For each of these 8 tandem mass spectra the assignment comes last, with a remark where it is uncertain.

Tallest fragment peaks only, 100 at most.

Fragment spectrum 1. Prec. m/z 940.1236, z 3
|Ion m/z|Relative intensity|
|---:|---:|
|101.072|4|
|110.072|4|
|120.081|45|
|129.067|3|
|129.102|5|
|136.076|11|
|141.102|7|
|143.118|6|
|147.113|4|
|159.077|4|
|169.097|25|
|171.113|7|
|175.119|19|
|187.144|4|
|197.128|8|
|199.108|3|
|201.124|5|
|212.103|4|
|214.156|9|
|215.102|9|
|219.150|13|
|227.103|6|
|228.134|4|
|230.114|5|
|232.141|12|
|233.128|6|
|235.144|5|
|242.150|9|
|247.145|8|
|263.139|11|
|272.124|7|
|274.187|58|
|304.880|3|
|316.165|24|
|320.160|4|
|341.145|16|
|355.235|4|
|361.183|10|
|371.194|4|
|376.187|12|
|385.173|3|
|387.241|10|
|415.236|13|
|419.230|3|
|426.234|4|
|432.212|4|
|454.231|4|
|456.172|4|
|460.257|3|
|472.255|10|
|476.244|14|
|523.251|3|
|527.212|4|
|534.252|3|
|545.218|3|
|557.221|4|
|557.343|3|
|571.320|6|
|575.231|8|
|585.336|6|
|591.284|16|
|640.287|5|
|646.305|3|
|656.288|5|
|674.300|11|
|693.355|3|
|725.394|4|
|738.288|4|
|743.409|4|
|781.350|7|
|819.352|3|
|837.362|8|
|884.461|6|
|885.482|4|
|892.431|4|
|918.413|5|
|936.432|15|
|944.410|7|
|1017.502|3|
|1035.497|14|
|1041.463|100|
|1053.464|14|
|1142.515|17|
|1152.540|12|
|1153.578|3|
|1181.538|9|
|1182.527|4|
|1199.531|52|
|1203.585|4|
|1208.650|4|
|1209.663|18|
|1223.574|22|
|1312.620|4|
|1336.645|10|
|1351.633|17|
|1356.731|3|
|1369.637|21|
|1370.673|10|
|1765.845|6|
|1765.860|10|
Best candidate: VDSTDGVYVVPAFVGLGTPYW[Trp->Kynurenin]DSDVR
Assignment confidence: 90%
Bonds covered: 17 of 25 | Protein match: Glycerol kinase (glpK, P18157) | Residues the ladder does not order: V1-D2, S3-G6, P11-A12, F13-V14, W21-D22, S23-D24
Peak identities:
immonium F 120.081
immonium Y 136.076
int. PA-CO 141.102
int. GL-CO 143.118
int. GT 159.077
int. PA 169.097
int. GL 171.113
y1 175.119
int. VP 197.128
int. TP 199.108
b2 215.102
int. FV-CO 219.150
int. GLG 228.134
y4-NH3++ 230.114
int. VY-CO 235.144
int. FV 247.145
int. VY 263.139
int. DGV 272.124
y2 274.187
int. PAF 316.165
int. GVY 320.160
b4-H2O 385.173
int. VPAF 415.236
int. GVYV 419.230
int. PAFVG 472.255
y4 476.244
b6-H2O 557.221
b6 575.231
int. PAFVGL 585.336
a7 646.305
b7-H2O 656.288
b7 674.300
y6 781.350
b8-H2O 819.352
b8 837.362
y16++ 892.431
b9-H2O 918.413
b9 936.432
y7 944.410
b10 1035.497
y8 1041.463
y9 1142.515
y10 1199.531
b12 1203.585
y11 1312.620
y12-H2O 1351.633
y12 1369.637
y16-H2O 1765.860

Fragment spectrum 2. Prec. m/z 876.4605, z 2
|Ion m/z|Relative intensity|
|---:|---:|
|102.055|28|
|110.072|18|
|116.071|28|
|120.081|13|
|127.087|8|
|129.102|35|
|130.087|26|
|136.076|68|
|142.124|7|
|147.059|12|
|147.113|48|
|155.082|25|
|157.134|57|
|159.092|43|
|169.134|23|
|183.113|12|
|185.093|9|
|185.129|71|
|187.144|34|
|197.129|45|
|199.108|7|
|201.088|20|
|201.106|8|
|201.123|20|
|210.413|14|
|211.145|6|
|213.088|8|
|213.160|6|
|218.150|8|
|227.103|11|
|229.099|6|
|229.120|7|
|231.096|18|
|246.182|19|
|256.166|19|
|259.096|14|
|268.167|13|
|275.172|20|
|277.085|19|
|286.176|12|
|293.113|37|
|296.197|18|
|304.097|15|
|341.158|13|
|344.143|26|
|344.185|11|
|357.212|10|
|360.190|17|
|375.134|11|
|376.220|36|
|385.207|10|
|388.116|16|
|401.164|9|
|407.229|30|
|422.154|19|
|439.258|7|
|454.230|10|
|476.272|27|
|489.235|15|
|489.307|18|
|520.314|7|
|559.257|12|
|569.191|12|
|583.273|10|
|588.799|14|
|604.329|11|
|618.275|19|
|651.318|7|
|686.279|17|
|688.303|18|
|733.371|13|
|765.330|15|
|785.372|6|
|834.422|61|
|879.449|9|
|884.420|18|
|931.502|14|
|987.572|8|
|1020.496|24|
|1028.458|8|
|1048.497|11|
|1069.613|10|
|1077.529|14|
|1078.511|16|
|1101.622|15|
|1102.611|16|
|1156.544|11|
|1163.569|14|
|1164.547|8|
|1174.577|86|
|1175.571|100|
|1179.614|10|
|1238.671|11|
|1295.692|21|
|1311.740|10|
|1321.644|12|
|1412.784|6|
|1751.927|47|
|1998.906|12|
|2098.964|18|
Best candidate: LDDIGHNGLDLISE[Methyl]VK
Assignment confidence: 30%
Peak identities:
immonium H 110.072
y1-H2O 129.102
y1-NH3 130.087
y1 147.113
a2 201.123
b2 229.120
y2 246.182
b3 344.143
y4 476.272
b6 651.318
y9 987.572
y10 1101.622
b11 1163.569
y11 1238.671
y12 1295.692
precursor 1751.927

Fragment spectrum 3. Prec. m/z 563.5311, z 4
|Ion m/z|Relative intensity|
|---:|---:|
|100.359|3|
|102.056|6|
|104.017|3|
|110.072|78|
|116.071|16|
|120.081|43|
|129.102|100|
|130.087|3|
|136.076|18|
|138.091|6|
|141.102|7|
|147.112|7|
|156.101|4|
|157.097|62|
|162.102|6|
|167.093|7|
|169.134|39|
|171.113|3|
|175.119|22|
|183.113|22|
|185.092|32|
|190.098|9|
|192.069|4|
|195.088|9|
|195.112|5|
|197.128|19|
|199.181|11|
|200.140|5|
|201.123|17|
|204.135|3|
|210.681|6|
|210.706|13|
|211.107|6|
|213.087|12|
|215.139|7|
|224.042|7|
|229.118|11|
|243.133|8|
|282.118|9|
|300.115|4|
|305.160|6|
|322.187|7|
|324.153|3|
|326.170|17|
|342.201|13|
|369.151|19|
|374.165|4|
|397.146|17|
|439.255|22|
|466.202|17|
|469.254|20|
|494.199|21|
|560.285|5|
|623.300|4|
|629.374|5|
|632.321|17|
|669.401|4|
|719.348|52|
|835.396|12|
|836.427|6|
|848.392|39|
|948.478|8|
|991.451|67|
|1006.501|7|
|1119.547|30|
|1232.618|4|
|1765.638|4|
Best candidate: SPDSGHPVELIKE[Methyl]ESYFFR
Assignment confidence: 85%
Bonds covered: 11 of 18 | Protein match: Methionine--tRNA ligase (metG, P37465) | Residues the ladder does not order: S1-P2, S4-L10
Peak identities:
immonium E 102.056
immonium H 110.072
immonium F 120.081
immonium Y 136.076
a2 157.097
int. GH-CO 167.093
int. PV-CO 169.134
y1 175.119
b2 185.092
int. GH 195.088
int. PV 197.128
int. VE-CO 201.123
int. VE-H2O 211.107
int. PD 213.087
int. EL-CO 215.139
int. VE 229.118
int. EL 243.133
b6-H2O++ 282.118
b3 300.115
y2-NH3 305.160
y2 322.187
int. PVE 326.170
int. VEL 342.201
int. DSGH 397.146
int. PVEL 439.255
y3 469.254
int. PDSGH 494.199
y8++ 560.285
y4 632.321
y5 719.348
y6 848.392
y7 991.451
y8 1119.547
y9 1232.618

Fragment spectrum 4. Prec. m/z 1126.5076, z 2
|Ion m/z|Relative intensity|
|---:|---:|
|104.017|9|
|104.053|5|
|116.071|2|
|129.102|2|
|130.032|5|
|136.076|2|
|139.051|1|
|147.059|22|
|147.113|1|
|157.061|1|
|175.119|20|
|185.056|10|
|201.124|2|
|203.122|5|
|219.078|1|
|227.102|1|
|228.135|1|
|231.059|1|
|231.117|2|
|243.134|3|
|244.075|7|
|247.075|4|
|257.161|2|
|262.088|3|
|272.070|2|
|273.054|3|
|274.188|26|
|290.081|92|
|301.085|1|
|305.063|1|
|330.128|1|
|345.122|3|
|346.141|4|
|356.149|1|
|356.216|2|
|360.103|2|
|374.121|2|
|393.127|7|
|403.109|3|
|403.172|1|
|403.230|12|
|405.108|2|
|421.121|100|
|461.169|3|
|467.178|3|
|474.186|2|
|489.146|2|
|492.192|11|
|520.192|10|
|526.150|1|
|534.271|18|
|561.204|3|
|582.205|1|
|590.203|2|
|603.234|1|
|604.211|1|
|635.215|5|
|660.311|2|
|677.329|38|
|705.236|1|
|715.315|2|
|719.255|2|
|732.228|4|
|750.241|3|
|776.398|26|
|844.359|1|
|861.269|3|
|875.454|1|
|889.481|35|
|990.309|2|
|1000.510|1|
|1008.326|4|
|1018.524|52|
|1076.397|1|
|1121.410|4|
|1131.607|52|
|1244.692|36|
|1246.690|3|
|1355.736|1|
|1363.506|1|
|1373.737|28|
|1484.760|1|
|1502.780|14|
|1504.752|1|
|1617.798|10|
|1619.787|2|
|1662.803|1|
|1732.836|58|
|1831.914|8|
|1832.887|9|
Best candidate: C[+71.0371]DMVDDEELLELVE[+14.0157]MEVR
Assignment confidence: 40%
Peak identities:
immonium M 104.053
a1 147.059
y1 175.119
int. MV-CO 203.122
int. DM-CO 219.078
int. DD 231.059
int. MV 231.117
int. EL 243.134
int. DM 247.075
y2-NH3 257.161
a2 262.088
b2-H2O 272.070
y2 274.188
b2 290.081
int. VDD 330.128
int. DMV 346.141
int. ELL 356.216
int. DDE 360.103
int. DEE 374.121
a3 393.127
b3-H2O 403.109
y3 403.230
b3 421.121
int. DMVD 461.169
int. DDEE 489.146
a4 492.192
b4 520.192
y4 534.271
b5 635.215
y5 677.329
b6-H2O 732.228
b6 750.241
y6 776.398
b7-H2O 861.269
y7 889.481
y8-H2O 1000.510
b8 1008.326
y8 1018.524
b9 1121.410
y9 1131.607
y10 1244.692
y11-H2O 1355.736
y11 1373.737
y12-H2O 1484.760
y12 1502.780
y13 1617.798
y14 1732.836
y15 1831.914

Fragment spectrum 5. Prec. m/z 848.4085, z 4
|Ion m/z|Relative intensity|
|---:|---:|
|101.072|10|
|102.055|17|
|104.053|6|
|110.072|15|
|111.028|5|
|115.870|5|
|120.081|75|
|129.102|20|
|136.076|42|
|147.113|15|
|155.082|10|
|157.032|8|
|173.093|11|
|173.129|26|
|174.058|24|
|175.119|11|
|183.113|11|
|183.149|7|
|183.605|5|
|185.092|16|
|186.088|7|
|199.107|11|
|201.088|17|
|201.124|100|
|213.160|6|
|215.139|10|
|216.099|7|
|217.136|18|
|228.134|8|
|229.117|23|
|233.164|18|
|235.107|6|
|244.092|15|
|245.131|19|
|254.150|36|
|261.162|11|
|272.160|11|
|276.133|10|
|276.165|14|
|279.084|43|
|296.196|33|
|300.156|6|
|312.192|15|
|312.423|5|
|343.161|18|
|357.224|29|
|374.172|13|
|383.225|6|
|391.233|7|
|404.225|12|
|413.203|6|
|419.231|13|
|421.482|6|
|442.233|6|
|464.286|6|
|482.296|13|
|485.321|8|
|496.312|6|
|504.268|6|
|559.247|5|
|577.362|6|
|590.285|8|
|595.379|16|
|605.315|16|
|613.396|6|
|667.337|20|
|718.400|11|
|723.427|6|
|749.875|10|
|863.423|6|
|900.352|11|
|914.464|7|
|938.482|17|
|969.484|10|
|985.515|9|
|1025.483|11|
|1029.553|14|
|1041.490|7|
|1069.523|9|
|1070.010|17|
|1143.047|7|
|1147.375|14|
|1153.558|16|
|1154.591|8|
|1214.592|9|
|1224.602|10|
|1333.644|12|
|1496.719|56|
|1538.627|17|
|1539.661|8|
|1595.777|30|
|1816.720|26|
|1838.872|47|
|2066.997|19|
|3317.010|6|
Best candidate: ATVFIADMEQFAEVNEVYGQYFDTHKPAR[Methyl]
Assignment confidence: 50%
Competing matches: ATVFIADMEQFAEVNEVYGQYFDTHK[Methyl]PAR (prob. 5%)
Peak identities (first sequence):
immonium Q 101.072
immonium E 102.055
immonium M 104.053
immonium H 110.072
immonium F 120.081
immonium Y 136.076
b2-H2O 155.082
b2 173.093
b3-H2O 254.150
b3 272.160
int. IAD 300.156
int. EVN 343.161
y3 357.224
a4 391.233
b4 419.231
int. VNEV 442.233
y4 485.321
y11++ 667.337
y6 723.427
y16++ 969.484
y8 985.515
y17-NH3++ 1025.483
y18++ 1069.523
y19++ 1143.047
y11 1333.644
y12 1496.719
y13 1595.777
y15 1838.872
y17 2066.997

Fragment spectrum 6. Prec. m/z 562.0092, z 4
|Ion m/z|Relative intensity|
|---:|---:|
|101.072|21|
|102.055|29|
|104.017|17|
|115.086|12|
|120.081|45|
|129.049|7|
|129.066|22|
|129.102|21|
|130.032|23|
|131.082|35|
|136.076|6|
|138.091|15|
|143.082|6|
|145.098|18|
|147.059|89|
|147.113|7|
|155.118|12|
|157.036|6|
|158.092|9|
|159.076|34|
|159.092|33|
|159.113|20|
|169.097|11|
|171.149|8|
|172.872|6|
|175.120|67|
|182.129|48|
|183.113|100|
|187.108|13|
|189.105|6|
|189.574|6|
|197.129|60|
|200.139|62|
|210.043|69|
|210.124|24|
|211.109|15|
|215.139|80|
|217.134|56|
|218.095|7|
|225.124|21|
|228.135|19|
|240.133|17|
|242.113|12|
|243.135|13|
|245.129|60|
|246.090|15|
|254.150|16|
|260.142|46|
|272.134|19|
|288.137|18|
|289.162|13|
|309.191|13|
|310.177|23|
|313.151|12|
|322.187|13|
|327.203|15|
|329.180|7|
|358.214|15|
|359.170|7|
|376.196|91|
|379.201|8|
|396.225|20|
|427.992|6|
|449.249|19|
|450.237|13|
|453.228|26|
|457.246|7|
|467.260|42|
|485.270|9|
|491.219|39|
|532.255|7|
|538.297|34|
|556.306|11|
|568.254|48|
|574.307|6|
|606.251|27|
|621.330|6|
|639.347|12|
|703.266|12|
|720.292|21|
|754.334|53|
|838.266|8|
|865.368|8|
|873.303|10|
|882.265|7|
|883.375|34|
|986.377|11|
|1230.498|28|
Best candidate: QVVSAATAC[Propionamide]IPFLENDDSNR + an aluminium ion in place of three protons (+23.958 Da) (site open)
Assignment confidence: 40%
Peak identities:
a1 101.072
immonium F 120.081
y1-NH3 158.092
y1 175.120
a2 200.139
b2-H2O 210.124
b2-NH3 211.109
b2 228.135
y2-NH3 272.134
y2 289.162
b3-H2O 309.191
b3-NH3 310.177
b3 327.203
int. VSAA 329.180
int. IPF 358.214
y3-NH3 359.170
y3 376.196
b4-H2O 396.225
b5-H2O 467.260
b5 485.270
y4 491.219
b6-H2O 538.297
b6 556.306
y5 606.251
b7-H2O 639.347
y6-NH3 703.266
y6 720.292
y7 873.303
y8 986.377
y10 1230.498

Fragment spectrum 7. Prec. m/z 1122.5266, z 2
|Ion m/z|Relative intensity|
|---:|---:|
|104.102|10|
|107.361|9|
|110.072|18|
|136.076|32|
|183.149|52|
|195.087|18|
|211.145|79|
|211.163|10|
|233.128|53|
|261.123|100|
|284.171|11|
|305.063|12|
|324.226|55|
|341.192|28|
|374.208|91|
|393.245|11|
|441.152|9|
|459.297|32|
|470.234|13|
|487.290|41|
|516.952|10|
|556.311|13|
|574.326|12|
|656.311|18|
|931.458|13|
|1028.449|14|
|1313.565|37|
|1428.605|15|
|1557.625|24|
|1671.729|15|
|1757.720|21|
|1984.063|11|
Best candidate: YPIISIEDGLDE[Methyl]NDWEGHK
Assignment confidence: 60%
Competing matches: YPIISIEDGLDEND[Methyl]WEGHK (prob. 25%)
Protein match: Enolase (eno, P37869)
Peak identities (first sequence):
immonium H 110.072
immonium Y 136.076
int. PI-CO 183.149
int. GH 195.087
int. PI 211.145
a2 233.128
b2 261.123
y2 284.171
int. PII 324.226
y3 341.192
b3 374.208
a4 459.297
y4 470.234
b4 487.290
b5-H2O 556.311
b5 574.326
y5 656.311
y8 1028.449
y11 1313.565
y12 1428.605
y13 1557.625

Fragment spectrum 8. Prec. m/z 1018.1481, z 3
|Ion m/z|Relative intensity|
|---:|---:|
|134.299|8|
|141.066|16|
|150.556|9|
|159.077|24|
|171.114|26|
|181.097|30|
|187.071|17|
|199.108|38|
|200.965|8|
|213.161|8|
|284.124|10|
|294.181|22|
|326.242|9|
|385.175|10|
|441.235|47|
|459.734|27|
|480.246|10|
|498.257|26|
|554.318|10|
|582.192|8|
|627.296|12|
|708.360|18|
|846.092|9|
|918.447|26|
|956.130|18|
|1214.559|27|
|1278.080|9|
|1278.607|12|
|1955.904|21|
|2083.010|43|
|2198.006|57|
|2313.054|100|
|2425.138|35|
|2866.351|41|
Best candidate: GEPTLELN[+0.9840]DKGGYFDLAPTDLGENC[+71.0371]RR
Assignment confidence: 65%
Peak identities:
a2 159.077
int. LG 171.114
int. PT-H2O 181.097
b2 187.071
int. PT 199.108
b3 284.124
b4 385.175
int. EPTL 441.235
y7++ 459.734
b5-H2O 480.246
b5 498.257
int. PTLEL 554.318
b6 627.296
y12++ 708.360
y7 918.447
y25+++ 956.130
y10-NH3 1214.559
y22++ 1278.080
y18 2083.010
y19 2198.006
y20 2313.054
y25 2866.351

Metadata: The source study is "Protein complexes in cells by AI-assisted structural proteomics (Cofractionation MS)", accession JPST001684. Sample origin: Bacillus subtilis subsp. subtilis str. 168. The peptides come from proteins digested with trypsin. The instrument was Q Exactive.